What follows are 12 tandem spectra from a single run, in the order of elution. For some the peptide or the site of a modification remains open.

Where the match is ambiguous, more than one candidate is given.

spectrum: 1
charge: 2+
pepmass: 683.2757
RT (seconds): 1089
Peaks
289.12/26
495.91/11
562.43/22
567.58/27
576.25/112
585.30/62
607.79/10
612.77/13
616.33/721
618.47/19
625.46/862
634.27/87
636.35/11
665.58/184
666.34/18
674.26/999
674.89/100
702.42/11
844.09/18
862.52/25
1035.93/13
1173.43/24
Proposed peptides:
* EISS(ph)S(ph)PTSKNR	tentative
* EIS(ph)SS(ph)PTSKNR	doubtful
* EIS(ph)S(ph)SPTSKNR	doubtful
Protein: Serine/arginine repetitive matrix protein 2 (Srrm2, Q8BTI8)
Matched peaks (top candidate):
- 289.12: y2
- 562.43: y9^2
- 862.52: b7
- 1173.43: b10-H2O
- 634.27: precursor-H3PO4^2
- 674.26: precursor-H2O^2

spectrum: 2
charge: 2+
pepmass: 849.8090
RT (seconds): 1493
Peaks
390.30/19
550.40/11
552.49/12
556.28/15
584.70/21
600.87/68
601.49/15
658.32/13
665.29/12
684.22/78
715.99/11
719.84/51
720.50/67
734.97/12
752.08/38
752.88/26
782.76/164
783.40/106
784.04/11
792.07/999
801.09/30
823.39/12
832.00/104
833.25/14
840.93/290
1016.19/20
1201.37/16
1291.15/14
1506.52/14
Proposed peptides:
* EMAS(ph)PSS(ph)ESNESKR	tentative
* EMAS(ph)PS(ph)SESNESKR	doubtful
* EMAS(ph)PSSES(ph)NESKR	doubtful
Protein: SEC23-interacting protein (Sec23ip, Q6NZC7)
Matched peaks (top candidate):
- 390.30: y3
- 720.50: y6
- 600.87: y10^2
- 684.22: y11^2
- 719.84: y12^2
- 665.29: b6-H2O
- 752.08: b7-H3PO4
- 832.00: b7-H2O
- 1506.52: b13-H2O
- 840.93: precursor-H2O^2

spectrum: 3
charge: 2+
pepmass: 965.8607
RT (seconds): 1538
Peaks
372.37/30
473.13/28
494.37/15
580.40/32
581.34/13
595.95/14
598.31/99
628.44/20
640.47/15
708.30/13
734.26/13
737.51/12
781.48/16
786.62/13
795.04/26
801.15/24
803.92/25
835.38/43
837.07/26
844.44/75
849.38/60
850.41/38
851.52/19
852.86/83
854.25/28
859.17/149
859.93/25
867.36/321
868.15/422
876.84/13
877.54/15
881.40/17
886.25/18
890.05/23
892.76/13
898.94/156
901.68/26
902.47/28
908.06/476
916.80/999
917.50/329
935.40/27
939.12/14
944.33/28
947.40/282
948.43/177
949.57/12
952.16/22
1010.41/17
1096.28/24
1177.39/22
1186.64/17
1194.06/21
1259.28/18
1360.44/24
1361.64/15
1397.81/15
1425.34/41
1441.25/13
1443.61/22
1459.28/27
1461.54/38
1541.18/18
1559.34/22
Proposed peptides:
* GADNDGS(ph)GS(ph)ESGYTTPKK	fairly confident
Modifications: phosphorylation on S7 and phosphorylation on S9 | Calculated mass: 1929.7031 Da | Protein: FMR1-interacting protein NUFIP2 (Nufip2, Q5F2E7)
Matched peaks:
- 372.37: y3
- 473.13: b5
- 1559.34: b15
- 580.40: y10-H2O^2
- 835.38: y15-H2O^2
- 852.86: y16-H3PO4^2
- 952.16: b10-H3PO4
- 1096.28: b12-H3PO4
- 1259.28: b13-H3PO4
- 1461.54: b15-H3PO4
- 916.80: precursor-H3PO4^2

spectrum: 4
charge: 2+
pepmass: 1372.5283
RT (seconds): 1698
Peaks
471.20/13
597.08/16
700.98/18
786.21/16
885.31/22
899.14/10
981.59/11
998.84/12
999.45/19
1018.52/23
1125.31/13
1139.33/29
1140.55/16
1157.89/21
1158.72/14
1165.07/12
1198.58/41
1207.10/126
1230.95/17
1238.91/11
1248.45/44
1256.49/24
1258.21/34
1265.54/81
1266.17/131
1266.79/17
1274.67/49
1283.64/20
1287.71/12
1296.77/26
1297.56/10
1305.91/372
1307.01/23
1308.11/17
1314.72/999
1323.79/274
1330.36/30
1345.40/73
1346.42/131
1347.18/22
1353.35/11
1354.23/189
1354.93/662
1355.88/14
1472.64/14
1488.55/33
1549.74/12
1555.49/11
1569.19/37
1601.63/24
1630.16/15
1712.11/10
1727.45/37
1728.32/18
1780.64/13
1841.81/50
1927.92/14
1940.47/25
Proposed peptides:
* ESDTKNEVNGTSEDIKS(ph)EGDTQS(ph)N	tentative
* ESDTKNEVNGTSEDIKS(ph)EGDT(ph)QSN	doubtful
* ESDTKNEVNGTSEDIKSEGDT(ph)QS(ph)N	doubtful
Matched peaks (top candidate):
- 1353.35: y11
- 1569.19: y13
- 1727.45: y15
- 1940.47: y17
- 1207.10: y21^2
- 899.14: y8-H3PO4
- 1157.89: y21-H3PO4^2
- 885.31: b8-H2O
- 1488.55: b14-H2O
- 1601.63: b15-H2O
- 1323.79: precursor-H3PO4^2
- 1728.32: y15+i

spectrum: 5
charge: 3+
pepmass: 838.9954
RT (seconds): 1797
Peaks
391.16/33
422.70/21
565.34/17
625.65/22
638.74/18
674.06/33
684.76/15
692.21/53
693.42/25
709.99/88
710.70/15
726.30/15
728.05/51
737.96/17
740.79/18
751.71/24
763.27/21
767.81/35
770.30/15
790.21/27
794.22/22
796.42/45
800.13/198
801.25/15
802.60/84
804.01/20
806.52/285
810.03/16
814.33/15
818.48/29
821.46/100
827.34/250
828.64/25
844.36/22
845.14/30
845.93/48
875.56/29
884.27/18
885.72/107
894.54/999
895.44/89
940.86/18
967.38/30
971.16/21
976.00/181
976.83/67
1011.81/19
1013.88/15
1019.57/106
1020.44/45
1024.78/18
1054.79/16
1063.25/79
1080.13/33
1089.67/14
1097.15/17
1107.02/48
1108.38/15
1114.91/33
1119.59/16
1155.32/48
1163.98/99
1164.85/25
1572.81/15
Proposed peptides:
* STDSSSYPSPC(cam)AS(ph)PS(ph)PPSSGKGSK	leaning
* STDSSSYPS(ph)PC(cam)ASPS(ph)PPSSGKGSK	doubtful
Protein: 3'-5' RNA helicase YTHDC2 (Ythdc2, B2RR83)
Matched peaks (top candidate):
- 844.36: y9
- 422.70: y9^2
- 802.60: y15^2
- 894.54: y17^2
- 976.00: y18^2
- 1019.57: y19^2
- 1063.25: y20^2
- 1163.98: y22^2
- 391.16: b4
- 1114.91: y22-H3PO4^2
- 827.34: b15-H2O^2 or y9-NH3
- 885.72: y17-H2O^2 or y17-NH3^2
- 806.52: precursor-H3PO4^3

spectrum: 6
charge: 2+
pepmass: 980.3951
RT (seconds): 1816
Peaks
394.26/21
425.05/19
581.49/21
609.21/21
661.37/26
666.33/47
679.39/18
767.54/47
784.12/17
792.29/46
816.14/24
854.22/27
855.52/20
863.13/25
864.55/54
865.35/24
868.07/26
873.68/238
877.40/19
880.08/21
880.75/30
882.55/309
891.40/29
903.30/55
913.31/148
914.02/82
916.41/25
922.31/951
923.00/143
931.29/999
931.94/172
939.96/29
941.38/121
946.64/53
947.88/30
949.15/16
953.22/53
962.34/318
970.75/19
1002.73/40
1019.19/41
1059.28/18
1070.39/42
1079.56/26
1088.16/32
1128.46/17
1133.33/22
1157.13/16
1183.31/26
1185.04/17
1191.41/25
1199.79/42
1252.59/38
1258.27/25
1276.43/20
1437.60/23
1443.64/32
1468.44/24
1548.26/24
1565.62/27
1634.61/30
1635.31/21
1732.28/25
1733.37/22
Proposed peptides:
* RAS(ph)QSS(ph)LESSTGPSYSR	tentative
* RASQS(ph)S(ph)LESSTGPSYSR	doubtful
* RAS(ph)QS(ph)SLESSTGPSYSR	doubtful
Protein: Regulating synaptic membrane exocytosis protein 2 (Rims2, Q9EQZ7)
Matched peaks (top candidate):
- 609.21: y5
- 666.33: y6
- 854.22: y8
- 941.38: y9
- 1070.39: y10
- 1565.62: y14
- 1019.19: b8
- 1252.59: y12-H3PO4
- 1634.61: y15-H3PO4
- 792.29: b7-H3PO4
- 1276.43: b11-H2O
- 931.29: precursor-H3PO4^2

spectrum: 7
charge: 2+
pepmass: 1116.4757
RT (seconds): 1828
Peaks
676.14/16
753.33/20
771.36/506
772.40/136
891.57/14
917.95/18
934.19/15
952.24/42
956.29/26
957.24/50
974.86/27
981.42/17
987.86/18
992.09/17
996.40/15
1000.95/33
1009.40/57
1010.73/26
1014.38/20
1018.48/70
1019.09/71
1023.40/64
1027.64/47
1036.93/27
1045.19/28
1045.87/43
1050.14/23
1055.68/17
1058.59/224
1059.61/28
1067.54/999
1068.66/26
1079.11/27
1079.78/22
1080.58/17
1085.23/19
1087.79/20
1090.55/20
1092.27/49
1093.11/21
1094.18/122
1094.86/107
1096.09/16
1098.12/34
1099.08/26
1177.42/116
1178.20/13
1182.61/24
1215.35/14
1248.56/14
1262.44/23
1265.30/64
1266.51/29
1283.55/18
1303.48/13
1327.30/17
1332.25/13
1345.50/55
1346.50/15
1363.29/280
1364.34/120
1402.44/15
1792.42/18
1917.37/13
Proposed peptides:
* SVPTETSEGS(ph)PGAT(ph)PPPHAPR	leaning
* SVPTETS(ph)EGSPGAT(ph)PPPHAPR	doubtful
* S(ph)VPTETSEGSPGAT(ph)PPPHAPR	doubtful
* SVPT(ph)ETSEGSPGAT(ph)PPPHAPR	doubtful
Protein: PR domain zinc finger protein 2 (Prdm2, A2A7B5)
Matched peaks (top candidate):
- 771.36: y7
- 952.24: y8
- 1023.40: y9
- 1177.42: y11
- 753.33: y7-H2O
- 1303.48: y13-H3PO4
- 1014.38: y19-H2O^2
- 957.24: b10-H3PO4
- 1182.61: b13-H3PO4
- 1262.44: b13-H2O
- 1363.29: b14-H3PO4
- 1067.54: precursor-H3PO4^2
- 772.40: y7+i
- 1364.34: b14-H3PO4+i

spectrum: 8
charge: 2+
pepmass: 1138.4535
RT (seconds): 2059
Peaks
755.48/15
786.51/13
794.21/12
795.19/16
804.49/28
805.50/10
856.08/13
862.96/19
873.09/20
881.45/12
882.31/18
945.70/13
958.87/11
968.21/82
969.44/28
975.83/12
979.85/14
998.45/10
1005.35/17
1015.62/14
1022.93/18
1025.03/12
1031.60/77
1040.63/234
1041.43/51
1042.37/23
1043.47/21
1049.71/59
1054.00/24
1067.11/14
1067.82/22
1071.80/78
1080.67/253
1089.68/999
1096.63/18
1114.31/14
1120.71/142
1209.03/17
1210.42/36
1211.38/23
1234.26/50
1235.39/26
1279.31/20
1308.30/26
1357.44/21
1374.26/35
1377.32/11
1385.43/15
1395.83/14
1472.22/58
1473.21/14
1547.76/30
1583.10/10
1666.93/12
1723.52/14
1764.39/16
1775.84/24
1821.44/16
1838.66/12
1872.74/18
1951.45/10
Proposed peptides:
* VKNIGYES(ph)AS(ph)VSSTC(cam)EPC(cam)K	leaning
* VKNIGYES(ph)ASVS(ph)STC(cam)EPC(cam)K	doubtful
* VKNIGYESAS(ph)VS(ph)STC(cam)EPC(cam)K	doubtful
Protein: Pericentriolar material 1 protein (Pcm1, Q9R0L6)
Matched peaks (top candidate):
- 968.21: y8
- 1234.26: y10
- 1472.22: y12
- 804.49: b7
- 1308.30: b11
- 1374.26: y12-H3PO4
- 1723.52: y15-H3PO4
- 1210.42: b11-H3PO4
- 1089.68: precursor-H3PO4^2
- 805.50: b7+i
- 1211.38: b11-H3PO4+i
- 1235.39: y10+i
- 1473.21: y12+i

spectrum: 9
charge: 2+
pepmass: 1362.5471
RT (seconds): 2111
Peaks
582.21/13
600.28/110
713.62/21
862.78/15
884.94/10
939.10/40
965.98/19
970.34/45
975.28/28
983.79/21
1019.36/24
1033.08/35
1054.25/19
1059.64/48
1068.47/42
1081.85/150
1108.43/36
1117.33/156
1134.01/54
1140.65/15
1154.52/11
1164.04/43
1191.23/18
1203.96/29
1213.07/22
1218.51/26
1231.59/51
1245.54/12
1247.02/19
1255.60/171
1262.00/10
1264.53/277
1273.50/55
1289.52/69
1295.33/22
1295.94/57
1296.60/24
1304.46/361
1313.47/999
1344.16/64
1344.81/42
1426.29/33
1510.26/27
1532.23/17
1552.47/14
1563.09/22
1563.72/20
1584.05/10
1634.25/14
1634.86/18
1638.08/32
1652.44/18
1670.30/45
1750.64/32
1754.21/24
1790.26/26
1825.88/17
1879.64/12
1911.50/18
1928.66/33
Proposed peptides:
* SNSSDAPGEES(ph)SS(ph)ETEKEIPVEQK	doubtful
* SNSSDAPGEES(ph)S(ph)SETEKEIPVEQK	doubtful
* SNSSDAPGEESS(ph)S(ph)ETEKEIPVEQK	doubtful
* SNSSDAPGEES(ph)SSET(ph)EKEIPVEQK	doubtful
Protein: Nucleolar RNA helicase 2 (Ddx21, Q9JIK5)
Matched peaks (top candidate):
- 600.28: y5
- 713.62: y6
- 1750.64: y14
- 1081.85: y18^2
- 1117.33: y19^2
- 1218.51: y21^2
- 1289.52: b23^2
- 1033.08: y18-H3PO4^2
- 1068.47: y19-H3PO4^2
- 1108.43: y19-H2O^2
- 1213.07: y22-H3PO4^2
- 1426.29: b14-H3PO4
- 1313.47: precursor-H3PO4^2

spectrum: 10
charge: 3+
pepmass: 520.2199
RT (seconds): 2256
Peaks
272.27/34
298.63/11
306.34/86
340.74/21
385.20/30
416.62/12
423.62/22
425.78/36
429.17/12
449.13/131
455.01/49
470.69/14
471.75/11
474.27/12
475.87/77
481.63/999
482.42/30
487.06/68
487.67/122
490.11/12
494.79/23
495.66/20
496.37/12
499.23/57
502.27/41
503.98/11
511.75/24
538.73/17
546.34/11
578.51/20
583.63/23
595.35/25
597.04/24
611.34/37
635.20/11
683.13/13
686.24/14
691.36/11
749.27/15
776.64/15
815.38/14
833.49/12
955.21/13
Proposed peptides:
* C(cam)RS(ph)LPSS(ph)PELPR	fairly confident
* C(cam)RSLPS(ph)S(ph)PELPR	doubtful
Modifications: carbamidomethylation on C1, phosphorylation on S3 and phosphorylation on S7 | Calculated mass: 1557.6412 Da | Protein: Dual specificity testis-specific protein kinase 1 (Tesk1, O70146)
Matched peaks (top candidate):
- 272.27: y2
- 385.20: y3
- 611.34: y5
- 306.34: y5^2
- 481.63: y8^2
- 597.04: b4
- 340.74: y6-H3PO4^2
- 499.23: b4-H3PO4
- 425.78: b7-H3PO4^2
- 595.35: b10-H3PO4^2
- 487.67: precursor-H3PO4^3

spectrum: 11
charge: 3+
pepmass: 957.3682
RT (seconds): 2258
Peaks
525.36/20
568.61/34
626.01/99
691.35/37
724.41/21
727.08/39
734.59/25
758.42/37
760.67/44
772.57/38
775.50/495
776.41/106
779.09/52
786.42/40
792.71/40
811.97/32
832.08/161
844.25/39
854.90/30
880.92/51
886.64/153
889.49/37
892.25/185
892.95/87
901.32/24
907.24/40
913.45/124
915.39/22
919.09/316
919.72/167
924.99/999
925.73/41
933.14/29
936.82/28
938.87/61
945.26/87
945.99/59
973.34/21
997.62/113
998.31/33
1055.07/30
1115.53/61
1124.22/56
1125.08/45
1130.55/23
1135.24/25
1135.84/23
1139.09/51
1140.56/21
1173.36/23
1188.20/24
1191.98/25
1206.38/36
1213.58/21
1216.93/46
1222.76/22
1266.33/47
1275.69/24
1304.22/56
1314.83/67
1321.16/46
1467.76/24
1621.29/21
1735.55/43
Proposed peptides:
* NGAGQS(ph)S(ph)DSEDLPAMDSSSNC(cam)TPVKR	fairly confident
Modifications: phosphorylation on S6, phosphorylation on S7 and carbamidomethylation on C21 | Calculated mass: 2869.0933 Da | Protein: AT-rich interactive domain-containing protein 4A (Arid4a, F8VPQ2)
Matched peaks:
- 626.01: y11^2
- 691.35: y12^2
- 775.50: y14^2
- 832.08: y15^2
- 889.49: y16^2
- 997.62: y18^2
- 1055.07: y19^2
- 919.72: y25^3
- 1735.55: b16
- 913.45: y25-H2O^3
- 779.09: b8-H3PO4
- 945.26: y17-H2O^2 or y17-NH3^2
- 924.99: precursor-H3PO4^3

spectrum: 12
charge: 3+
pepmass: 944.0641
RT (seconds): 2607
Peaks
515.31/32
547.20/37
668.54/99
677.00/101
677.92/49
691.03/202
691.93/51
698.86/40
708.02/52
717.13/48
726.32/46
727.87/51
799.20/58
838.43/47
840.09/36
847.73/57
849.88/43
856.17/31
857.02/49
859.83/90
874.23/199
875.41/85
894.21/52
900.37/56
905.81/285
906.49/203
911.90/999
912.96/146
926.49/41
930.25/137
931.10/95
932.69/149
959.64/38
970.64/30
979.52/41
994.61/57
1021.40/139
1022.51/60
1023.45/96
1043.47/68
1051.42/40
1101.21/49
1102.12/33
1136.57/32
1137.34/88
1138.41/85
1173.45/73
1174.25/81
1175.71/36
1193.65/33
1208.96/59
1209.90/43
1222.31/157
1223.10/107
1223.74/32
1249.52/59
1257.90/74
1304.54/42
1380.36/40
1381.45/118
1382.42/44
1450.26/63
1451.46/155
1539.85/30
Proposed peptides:
* AAPGPGAGAASGGASGGGAGAGGGAS(ph)AGSGS(ph)SGVGGR	doubtful
* AAPGPGAGAASGGASGGGAGAGGGAS(ph)AGS(ph)GSSGVGGR	doubtful
* AAPGPGAGAASGGASGGGAGAGGGAS(ph)AGSGSS(ph)GVGGR	doubtful
* AAPGPGAGAASGGASGGGAGAGGGASAGS(ph)GS(ph)SGVGGR	doubtful
Matched peaks (top candidate):
- 900.37: y10
- 1451.46: y17
- 1137.34: b16
- 930.25: b26^2
- 994.61: b28^2
- 1193.65: b32^2
- 905.81: y24-H3PO4^2
- 1304.54: b19-H2O
- 1222.31: b33^2 or b34-H3PO4^2

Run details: The analysed material came from Mus musculus. Sample conditions: run type: fraction series; material: testis; extract: phosphopeptides, SCX-IMAC enrichment; fraction: 6. Peptides were generated by digestion with trypsin. The instrument in this experiment was LTQ Orbitrap; ions were fragmented by CID. MS2 resolution: low (0.5 m/z tolerance).